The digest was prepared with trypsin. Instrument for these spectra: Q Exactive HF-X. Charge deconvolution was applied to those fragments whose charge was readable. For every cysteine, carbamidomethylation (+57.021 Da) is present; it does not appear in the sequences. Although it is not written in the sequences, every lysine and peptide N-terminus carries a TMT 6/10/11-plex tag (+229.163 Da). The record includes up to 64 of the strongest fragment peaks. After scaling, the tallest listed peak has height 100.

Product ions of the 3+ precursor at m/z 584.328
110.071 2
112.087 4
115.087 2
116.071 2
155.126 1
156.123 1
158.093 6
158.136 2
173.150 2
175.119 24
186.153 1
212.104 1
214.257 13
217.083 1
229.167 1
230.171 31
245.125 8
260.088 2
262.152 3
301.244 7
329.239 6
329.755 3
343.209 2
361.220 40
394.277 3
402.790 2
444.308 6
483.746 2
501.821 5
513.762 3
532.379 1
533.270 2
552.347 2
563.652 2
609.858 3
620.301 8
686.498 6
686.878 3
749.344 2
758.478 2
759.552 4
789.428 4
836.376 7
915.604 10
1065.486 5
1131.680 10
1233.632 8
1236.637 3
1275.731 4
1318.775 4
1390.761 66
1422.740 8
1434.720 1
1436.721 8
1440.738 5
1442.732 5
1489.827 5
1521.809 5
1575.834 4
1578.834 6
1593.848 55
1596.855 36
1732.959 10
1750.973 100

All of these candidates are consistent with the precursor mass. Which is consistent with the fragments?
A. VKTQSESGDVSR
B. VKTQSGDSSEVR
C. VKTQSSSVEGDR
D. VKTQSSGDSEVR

Candidate A: VKTQSESGDVSR.

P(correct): 0.99
Ion assignments: 112.09 = immonium R-NH3, 158.09 = y1-NH3, 175.12 = y1, 217.08 = internal SE, 230.17 = tag ion, 245.13 = y2-NH3, 260.09 = internal SGD, 262.15 = y2, 301.24 = a1, 329.24 = b1, 343.21 = y3-H2O, 361.22 = y3, 394.28 = b3(2+), 501.82 = b5(2+), 533.27 = y5, 609.86 = b7(2+), 620.30 = y6, 686.50 = b2, 686.88 = b9-H2O(2+), 749.34 = y7, 759.55 = a3, 836.38 = y8, 915.60 = b4, 1065.49 = y10, 1131.68 = b6, 1275.73 = b8, 1390.76 = b9, 1422.74 = y11, 1489.83 = b10, 1750.97 = precursor